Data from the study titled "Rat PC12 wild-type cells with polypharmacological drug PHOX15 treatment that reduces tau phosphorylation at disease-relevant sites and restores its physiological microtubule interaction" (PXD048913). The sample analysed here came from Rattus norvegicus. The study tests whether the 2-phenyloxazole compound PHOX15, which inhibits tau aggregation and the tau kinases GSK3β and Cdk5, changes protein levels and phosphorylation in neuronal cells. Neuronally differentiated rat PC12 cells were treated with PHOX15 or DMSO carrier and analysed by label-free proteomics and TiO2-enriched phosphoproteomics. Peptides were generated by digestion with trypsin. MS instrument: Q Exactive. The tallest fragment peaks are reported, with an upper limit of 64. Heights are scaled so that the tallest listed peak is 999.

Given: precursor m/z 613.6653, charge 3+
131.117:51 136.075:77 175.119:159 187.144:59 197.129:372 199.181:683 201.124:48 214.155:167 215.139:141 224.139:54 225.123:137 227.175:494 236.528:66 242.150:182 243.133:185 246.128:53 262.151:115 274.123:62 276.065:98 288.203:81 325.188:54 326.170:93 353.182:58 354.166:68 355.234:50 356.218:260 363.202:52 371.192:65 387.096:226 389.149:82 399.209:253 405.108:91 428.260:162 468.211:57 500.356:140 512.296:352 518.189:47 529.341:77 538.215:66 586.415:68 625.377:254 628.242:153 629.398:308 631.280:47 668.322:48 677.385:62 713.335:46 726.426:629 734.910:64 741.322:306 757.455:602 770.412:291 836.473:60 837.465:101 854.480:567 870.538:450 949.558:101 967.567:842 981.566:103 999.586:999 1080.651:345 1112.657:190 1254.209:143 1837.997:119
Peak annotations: 175.12 y1, 262.15 y2, 399.21 y3, 512.30 y4, 625.38 y5, 726.43 y6, 854.48 y7, 967.57 y8, 1080.65 y9, 677.39 y11++, 242.15 b2, 371.19 b3, 836.47 y7-H2O, 837.47 y7-NH3, 949.56 y8-H2O, 224.14 b2-H2O, 225.12 b2-NH3, 353.18 b3-H2O, 354.17 b3-NH3, 468.21 b4-H2O, 628.24 b5-H2O, 741.32 b6-H2O, 214.16 a2, 187.14 TL-CO internal, 197.13 TL-H2O internal, 215.14 TL internal, 243.13 LE internal, 246.13 C[Carbamidomethyl]L-CO internal, 274.12 C[Carbamidomethyl]L internal, 276.07 DC[Carbamidomethyl] internal, 355.23 ILQ internal, 387.10 EDC[Carbamidomethyl]-H2O internal, 389.15 DC[Carbamidomethyl]L internal, 405.11 EDC[Carbamidomethyl] internal, 518.19 LEDC[Carbamidomethyl] internal
First choice: QLEDC[Carbamidomethyl]LILQTLLHSR (confidence 0.99)
Calculated monoisotopic mass: 1837.9720 Da | Mass error: +1.1 ppm | Share of listed intensity explained: 53% | Bonds covered: 12 of 14 | Order not fixed by the main ion series: Q1-L2, C5-L6
Another precursor seems to contribute: LLELQELVLR, 2+, precursor 613.38. Ions: 227.18 b2, 288.20 y2, 356.22 b3, 500.36 y4, 629.40 y5, 757.46 y6, 870.54 y7, 999.59 y8